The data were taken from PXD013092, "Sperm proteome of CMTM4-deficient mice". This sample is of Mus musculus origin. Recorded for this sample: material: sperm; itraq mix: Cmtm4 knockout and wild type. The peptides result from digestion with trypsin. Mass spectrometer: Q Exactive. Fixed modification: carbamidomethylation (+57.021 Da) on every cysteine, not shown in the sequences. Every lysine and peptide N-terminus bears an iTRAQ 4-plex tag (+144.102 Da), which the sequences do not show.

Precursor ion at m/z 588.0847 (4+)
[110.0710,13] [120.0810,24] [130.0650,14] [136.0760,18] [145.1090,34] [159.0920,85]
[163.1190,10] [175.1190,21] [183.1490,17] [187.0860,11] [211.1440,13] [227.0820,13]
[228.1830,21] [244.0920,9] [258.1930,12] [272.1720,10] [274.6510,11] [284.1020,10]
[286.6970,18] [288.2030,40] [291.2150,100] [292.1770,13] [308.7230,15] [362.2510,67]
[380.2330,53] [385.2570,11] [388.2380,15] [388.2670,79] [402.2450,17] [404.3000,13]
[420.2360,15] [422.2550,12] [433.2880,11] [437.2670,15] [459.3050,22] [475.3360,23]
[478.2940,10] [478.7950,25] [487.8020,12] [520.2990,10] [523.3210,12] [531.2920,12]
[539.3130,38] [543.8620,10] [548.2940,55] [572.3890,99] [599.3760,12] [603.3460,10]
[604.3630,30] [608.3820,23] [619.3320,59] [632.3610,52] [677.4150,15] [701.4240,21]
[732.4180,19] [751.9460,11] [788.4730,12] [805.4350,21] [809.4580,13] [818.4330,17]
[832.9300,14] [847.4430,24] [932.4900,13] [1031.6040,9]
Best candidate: FQQAIDTWEEKIPLAK (prob. 99%)
Modifications: only the fixed ones
Chemical formula: C101[13C]9H173N24[15N]3O29
Theoretical neutral mass: 2348.3106 Da
Mass error: -0.4 ppm
Bond coverage: 14 of 15
Precursor neutral mass: 2348.310 Da
Peak identities:
- y1+, 291.2150
- y2+, 362.2510
- y3+, 475.3360
- y4+, 572.3890
- y4++, 286.6970
- y7++, 543.8620
- y8++, 608.3820
- y9++, 701.4240
- y10++, 751.9460
- y11++, 809.4580
- b1+, 292.1770
- b2+, 420.2360
- b3+, 548.2940
- b4+, 619.3320
- b5+, 732.4180
- b6+, 847.4430
- b11++, 832.9300
- y8-H2O++, 599.3760
- a3+, 520.2990
- int IP-CO, 183.1490
- int IP, 211.1440
- int EK, 402.2450
- int EEK, 531.2920
- Imm-F, 120.0810
- Imm-W, 159.0920
- cleaved tag, 145.1090